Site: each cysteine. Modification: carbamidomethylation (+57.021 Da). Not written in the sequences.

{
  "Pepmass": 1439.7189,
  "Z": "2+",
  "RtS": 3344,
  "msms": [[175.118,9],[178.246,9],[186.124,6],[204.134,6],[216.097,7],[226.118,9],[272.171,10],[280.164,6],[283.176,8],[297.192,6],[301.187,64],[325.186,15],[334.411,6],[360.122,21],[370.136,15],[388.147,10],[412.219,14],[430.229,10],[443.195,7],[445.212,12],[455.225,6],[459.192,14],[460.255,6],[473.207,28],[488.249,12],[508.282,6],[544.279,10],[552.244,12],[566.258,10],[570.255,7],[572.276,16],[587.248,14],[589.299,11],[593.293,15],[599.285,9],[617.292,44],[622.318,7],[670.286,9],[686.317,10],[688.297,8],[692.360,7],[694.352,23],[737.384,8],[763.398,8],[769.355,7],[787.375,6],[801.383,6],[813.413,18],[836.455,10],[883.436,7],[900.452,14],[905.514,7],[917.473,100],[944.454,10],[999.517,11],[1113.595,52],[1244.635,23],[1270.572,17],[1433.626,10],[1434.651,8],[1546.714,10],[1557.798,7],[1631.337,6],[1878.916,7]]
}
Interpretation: VPM(ox)DINTIVGTYDVVMPVPGAVYEPGK via the M+1 peak
Confidence: fairly high
Elemental formula: C130H205N29O40S2
Theoretical neutral mass: 2876.4340 Da
Explained intensity: 68%
Bond coverage: 15 of 26
Fragment matches:
917.473	y9
301.187	y3
1113.595	y11
617.292	internal PGAVYE
473.207	internal PM(ox)DI
1244.635	y12
360.122	internal PM(ox)D
572.276	b5
593.293	y5
325.186	internal VPGA
900.452	b8
587.248	internal PM(ox)DIN
459.192	b4
412.219	y4-H2O
488.249	internal PGAVY
445.212	internal DVVM
999.517	b9
544.279	a5
836.455	b8-CH4SO
430.229	y4
686.317	b6
226.118	internal PGA
283.176	y3-H2O
763.398	y7
688.297	internal PM(ox)DINT
769.355	b7-H2O
1557.798	y15
1878.916	y18
692.360	y6
622.318	b6-CH4SO
216.097	internal NT
186.124	y2-H2O
280.164	b3-CH4SO
204.134	y2

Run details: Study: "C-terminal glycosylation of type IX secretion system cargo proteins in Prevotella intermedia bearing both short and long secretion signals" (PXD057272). The sample comes from Prevotella intermedia ATCC 25611 = DSM 20706. Sample details: strain: ATCC 25611; medium: brain-heart infusion and tryptic soy broth with hemin, vitamin K and cysteine; time: 24 h growth. enzyme=trypsin. The mass spectrometer was Orbitrap Fusion Lumos.